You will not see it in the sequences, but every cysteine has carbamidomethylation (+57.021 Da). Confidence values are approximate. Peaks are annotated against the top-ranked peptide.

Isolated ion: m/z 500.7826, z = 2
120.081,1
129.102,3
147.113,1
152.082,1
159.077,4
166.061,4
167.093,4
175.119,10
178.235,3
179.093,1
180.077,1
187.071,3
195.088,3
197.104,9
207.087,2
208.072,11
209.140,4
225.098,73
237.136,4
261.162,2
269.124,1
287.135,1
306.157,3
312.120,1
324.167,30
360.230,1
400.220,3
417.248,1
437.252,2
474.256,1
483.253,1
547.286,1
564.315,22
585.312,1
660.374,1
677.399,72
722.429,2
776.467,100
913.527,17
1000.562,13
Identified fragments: imm(F) = 120.081, y1 = 175.119, a2 = 197.104, b2-H2O = 207.087, int HV-CO = 209.140, b2 = 225.098, int HV = 237.136, int IF = 261.162, y2-NH3 = 287.135, b3-H2O = 306.157, b3 = 324.167, int VIF = 360.230, y3-NH3 = 400.220, y3 = 417.248, b4 = 437.252, y4-NH3 = 547.286, y4 = 564.315, y5-NH3 = 660.374, y5 = 677.399, y6 = 776.467, y7 = 913.527, p = 1000.562
Top hit: SHVIFLER
Est. probability: 99%
Mods: none | Intensity explained: 89% | Precursor neutral mass: 999.551 Da | Order taken from the database: L6-E7

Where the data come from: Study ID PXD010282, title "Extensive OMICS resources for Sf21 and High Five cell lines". The study covers Spodoptera frugiperda and Trichoplusia ni. Conditions of this sample: strain: High Five; material: cells; extract: tryptic peptides, high pH reversed-phase prefractionated; method: MaxQuant Andromeda peak list, HCD FTMS. Digested with trypsin. Where isotope peaks gave a fragment's charge, it was converted to its singly charged m/z.